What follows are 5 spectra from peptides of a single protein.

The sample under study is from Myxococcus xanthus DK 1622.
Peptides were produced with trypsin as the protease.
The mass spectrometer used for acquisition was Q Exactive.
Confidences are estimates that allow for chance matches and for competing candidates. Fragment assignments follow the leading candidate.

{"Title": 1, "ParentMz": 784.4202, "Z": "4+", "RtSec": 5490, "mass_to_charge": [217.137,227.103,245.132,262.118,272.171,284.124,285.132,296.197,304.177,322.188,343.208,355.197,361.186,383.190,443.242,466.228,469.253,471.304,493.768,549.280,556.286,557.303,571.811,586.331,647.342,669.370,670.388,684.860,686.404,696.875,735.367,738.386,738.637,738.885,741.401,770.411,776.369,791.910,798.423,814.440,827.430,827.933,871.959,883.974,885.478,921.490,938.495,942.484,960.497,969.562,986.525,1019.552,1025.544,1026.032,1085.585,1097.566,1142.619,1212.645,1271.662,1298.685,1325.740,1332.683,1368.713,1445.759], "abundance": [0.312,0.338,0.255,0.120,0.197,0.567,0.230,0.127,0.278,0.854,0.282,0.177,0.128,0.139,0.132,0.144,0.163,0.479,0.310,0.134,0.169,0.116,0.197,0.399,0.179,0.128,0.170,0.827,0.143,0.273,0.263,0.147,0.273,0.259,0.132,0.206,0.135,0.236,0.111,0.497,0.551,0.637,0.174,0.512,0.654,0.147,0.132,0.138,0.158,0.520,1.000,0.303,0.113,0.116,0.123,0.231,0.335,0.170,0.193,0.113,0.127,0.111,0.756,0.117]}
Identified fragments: [(272.171, "y2 +PR"), (343.208, "y3 +A"), (471.304, "y4 +K"), (586.331, "y5 +D"), (814.440, "y7 +EV"), (885.478, "y8 +A"), (443.242, "y8++"), (986.525, "y9 +T"), (493.768, "y9++"), (1085.585, "y10 +V"), (1142.619, "y11 +G"), (571.811, "y11++"), (1271.662, "y12 +E"), (1368.713, "y13 +P"), (684.860, "y13++"), (741.401, "y14++ +L"), (798.423, "y15++ +N"), (871.959, "y16++ +F"), (921.490, "y17++ +V"), (1019.552, "y19++ +PV"), (938.495, "y26+++"), (738.386, "y27++++ +H"), (322.188, "b3 +AIH"), (469.253, "b4 +F"), (556.286, "b5 +S"), (669.370, "b6 +L"), (960.497, "b9 +GFS"), (549.280, "b10++ +H"), (647.342, "b12++ +PV"), (696.875, "b13++ +V"), (770.411, "b14++ +F"), (827.430, "b15++ +N"), (883.974, "b16++ +L"), (1332.683, "b25++"), (304.177, "b3-H2O"), (942.484, "b9-H2O"), (227.103, "internal PE"), (262.118, "internal FN"), (284.124, "internal PEG"), (285.132, "internal HF"), (296.197, "internal PVV"), (361.186, "internal VFN"), (383.190, "internal PEGV"), (670.388, "internal PVVFNL"), (738.637, "y27++++ 13C"), (738.885, "y27++++ 13C2"), (827.933, "b15++ 13C")]
Peptide candidates:
- AIHFSLGFSHPVVFNLPEGVTAEVDKAPR	90%

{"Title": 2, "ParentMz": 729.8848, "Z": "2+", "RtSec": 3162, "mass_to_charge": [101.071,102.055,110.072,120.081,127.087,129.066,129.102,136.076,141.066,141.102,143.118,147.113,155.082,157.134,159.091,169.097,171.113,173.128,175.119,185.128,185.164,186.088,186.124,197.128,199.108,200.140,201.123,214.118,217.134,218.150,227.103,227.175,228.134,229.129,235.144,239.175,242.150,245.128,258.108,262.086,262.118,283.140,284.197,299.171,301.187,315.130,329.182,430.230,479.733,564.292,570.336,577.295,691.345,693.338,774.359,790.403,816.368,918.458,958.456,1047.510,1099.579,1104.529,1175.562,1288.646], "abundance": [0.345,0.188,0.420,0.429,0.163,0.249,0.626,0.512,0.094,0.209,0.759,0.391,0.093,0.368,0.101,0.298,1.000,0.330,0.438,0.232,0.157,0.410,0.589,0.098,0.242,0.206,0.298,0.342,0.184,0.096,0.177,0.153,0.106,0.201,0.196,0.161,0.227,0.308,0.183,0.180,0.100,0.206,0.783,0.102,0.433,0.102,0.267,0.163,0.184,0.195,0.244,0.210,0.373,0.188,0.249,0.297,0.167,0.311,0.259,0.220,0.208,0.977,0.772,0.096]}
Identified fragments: [(147.113, "y1 +K"), (301.187, "y3 +GP"), (430.230, "y4 +E"), (577.295, "y5 +F"), (691.345, "y6 +N"), (790.403, "y7 +V"), (918.458, "y8 +Q"), (1047.510, "y9 +E"), (1104.529, "y10 +G"), (1175.562, "y11 +A"), (1288.646, "y12 +I"), (171.113, "b2 +AV"), (284.197, "b3 +I"), (129.102, "y1-H2O"), (143.118, "a2"), (242.150, "internal IAG"), (258.108, "internal AGE"), (315.130, "internal GEQ"), (101.071, "Imm-Q"), (102.055, "Imm-E"), (120.081, "Imm-F")]
Peptide candidates:
- AVIAGEQVNFEGPK	99%

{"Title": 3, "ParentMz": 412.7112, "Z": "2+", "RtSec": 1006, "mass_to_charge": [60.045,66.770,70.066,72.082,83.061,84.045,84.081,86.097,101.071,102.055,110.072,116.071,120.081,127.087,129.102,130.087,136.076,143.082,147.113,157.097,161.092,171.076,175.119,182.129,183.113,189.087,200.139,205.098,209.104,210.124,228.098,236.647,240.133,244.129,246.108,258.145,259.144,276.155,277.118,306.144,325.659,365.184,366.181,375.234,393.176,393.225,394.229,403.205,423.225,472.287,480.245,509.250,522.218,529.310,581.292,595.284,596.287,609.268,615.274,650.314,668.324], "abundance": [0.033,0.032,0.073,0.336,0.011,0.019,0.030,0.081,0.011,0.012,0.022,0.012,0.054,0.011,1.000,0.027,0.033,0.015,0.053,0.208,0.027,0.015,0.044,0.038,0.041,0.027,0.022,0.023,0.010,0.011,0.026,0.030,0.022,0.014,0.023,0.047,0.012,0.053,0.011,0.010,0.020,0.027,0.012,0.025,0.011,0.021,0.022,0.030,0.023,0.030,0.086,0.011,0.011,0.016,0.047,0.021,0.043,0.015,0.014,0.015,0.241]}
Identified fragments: [(147.113, "y1 +K"), (276.155, "y2 +E"), (423.225, "y3 +F"), (480.245, "y4 +G"), (581.292, "y5 +T"), (668.324, "y6 +S"), (157.097, "b2 +GV"), (244.129, "b3 +S"), (130.087, "y1-NH3"), (258.145, "y2-H2O"), (650.314, "y6-H2O"), (325.659, "y6-H2O++"), (129.102, "a2"), (161.092, "internal ST-CO"), (171.076, "internal ST-H2O"), (189.087, "internal ST"), (205.098, "internal GF"), (228.098, "internal STG-H2O"), (246.108, "internal STG"), (277.118, "internal FE"), (306.144, "internal TGF"), (393.176, "internal STGF"), (60.045, "Imm-S"), (72.082, "Imm-V"), (84.045, "Imm-E-H2O"), (84.081, "Imm-K-NH3"), (102.055, "Imm-E"), (120.081, "Imm-F")]
Peptide candidates:
- GVSTGFEK	99%

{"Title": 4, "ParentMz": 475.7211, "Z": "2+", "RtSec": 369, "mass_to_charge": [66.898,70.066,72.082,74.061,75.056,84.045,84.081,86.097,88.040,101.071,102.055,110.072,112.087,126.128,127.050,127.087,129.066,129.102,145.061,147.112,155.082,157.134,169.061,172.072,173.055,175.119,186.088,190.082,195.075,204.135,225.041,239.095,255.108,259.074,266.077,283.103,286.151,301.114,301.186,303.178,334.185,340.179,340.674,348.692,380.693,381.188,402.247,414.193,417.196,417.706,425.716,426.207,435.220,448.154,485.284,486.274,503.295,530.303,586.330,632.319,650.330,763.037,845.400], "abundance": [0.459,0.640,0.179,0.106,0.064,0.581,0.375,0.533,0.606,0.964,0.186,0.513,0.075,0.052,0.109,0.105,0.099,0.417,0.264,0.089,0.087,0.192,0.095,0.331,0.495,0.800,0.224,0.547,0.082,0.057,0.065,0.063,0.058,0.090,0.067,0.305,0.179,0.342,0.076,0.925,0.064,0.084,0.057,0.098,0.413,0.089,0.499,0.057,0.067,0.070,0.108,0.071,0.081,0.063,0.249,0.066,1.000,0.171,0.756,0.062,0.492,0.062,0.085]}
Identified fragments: [(175.119, "y1 +R"), (303.178, "y2 +Q"), (402.247, "y3 +V"), (503.295, "y4 +T"), (650.330, "y5 +M(+15.99)"), (173.055, "b2 +DG"), (301.114, "b3 +Q"), (448.154, "b4 +M(+15.99)"), (286.151, "y2-NH3"), (485.284, "y4-H2O"), (486.274, "y4-NH3"), (586.330, "y5-CH4SO"), (632.319, "y5-H2O"), (380.693, "y6-H2O++"), (381.188, "y6-NH3++"), (283.103, "b3-H2O"), (88.040, "a1"), (145.061, "a2"), (186.088, "internal GQ"), (72.082, "Imm-V"), (74.061, "Imm-T"), (84.045, "Imm-Q-NH3"), (101.071, "Imm-Q"), (112.087, "Imm-R-NH3")]
Peptide candidates:
- DGQM(+15.99)TVQR	99%

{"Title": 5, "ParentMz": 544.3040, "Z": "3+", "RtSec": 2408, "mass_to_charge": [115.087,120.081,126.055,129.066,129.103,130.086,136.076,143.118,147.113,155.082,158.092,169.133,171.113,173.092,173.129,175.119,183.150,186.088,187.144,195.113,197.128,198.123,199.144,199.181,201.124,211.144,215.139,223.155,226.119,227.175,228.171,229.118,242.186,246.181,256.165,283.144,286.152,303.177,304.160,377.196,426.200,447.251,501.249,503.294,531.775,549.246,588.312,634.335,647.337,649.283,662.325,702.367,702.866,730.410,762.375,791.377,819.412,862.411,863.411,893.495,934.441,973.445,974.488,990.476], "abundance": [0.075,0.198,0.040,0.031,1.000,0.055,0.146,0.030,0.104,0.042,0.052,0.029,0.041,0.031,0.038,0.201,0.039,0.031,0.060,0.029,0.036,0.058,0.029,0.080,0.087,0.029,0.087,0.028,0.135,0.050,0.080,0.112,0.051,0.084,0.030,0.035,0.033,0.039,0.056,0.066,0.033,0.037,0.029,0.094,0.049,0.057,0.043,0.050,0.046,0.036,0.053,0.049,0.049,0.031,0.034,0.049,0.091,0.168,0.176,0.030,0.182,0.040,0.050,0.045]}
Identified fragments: [(175.119, "y1 +R"), (303.177, "y2 +Q"), (503.294, "y4 +TV"), (634.335, "y5 +M"), (819.412, "y7 +GQ"), (934.441, "y8 +D"), (531.775, "y9++ +K"), (588.312, "y10++ +I"), (702.367, "y12++ +VE"), (228.171, "b2 +VK"), (158.092, "y1-NH3"), (286.152, "y2-NH3"), (211.144, "b2-NH3"), (702.866, "y12++ 13C")]
Peptide candidates:
- VKVEIKDGQMTVQR	99%

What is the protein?
Large ribosomal subunit protein uL6 (rplF, Q1D760).

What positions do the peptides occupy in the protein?
AVIAGEQVNFEGPK (17-30), VKVEIKDGQMTVQR (41-54), DGQMTVQR (47-54), GVSTGFEK (78-85), AIHFSLGFSHPVVFNLPEGVTAEVDKAPR (102-130).

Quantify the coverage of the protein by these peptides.
Coverage: 65 of 188 residues, 35%.